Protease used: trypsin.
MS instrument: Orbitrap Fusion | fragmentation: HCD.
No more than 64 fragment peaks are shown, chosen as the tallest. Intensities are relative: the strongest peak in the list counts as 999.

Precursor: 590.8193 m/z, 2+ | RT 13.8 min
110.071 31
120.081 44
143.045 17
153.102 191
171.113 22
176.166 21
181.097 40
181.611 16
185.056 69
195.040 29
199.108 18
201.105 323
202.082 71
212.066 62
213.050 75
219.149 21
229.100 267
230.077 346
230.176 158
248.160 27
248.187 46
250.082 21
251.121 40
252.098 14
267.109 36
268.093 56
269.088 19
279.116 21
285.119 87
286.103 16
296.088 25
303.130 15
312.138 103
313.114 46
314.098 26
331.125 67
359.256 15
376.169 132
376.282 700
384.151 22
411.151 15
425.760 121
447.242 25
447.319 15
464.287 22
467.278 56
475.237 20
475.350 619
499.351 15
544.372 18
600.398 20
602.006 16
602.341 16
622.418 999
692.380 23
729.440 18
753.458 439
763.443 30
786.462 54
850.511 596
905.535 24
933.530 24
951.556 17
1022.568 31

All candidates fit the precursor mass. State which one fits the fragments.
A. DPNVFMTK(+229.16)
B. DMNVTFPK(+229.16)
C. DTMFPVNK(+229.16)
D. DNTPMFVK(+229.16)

D

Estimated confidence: 99%
What each peak is:
mz,ion
120.081,immonium F
171.113,internal TP-CO
181.097,internal TP-H2O
199.108,internal TP
201.105,internal PM-CO
202.082,a2
212.066,b2-H2O
213.050,b2-NH3
229.100,internal PM
230.077,b2
251.121,internal MF-CO
279.116,internal MF
303.130,a3
313.114,b3-H2O
314.098,b3-NH3
331.125,b3
359.256,y1-NH3
376.169,internal PMF
376.282,y1
411.151,b4-NH3
425.760,y5(2+)
467.278,y6-H2O(2+)
475.237,internal PMFV
475.350,y2
622.418,y3
753.458,y4
850.511,y5
933.530,y6-H2O
951.556,y6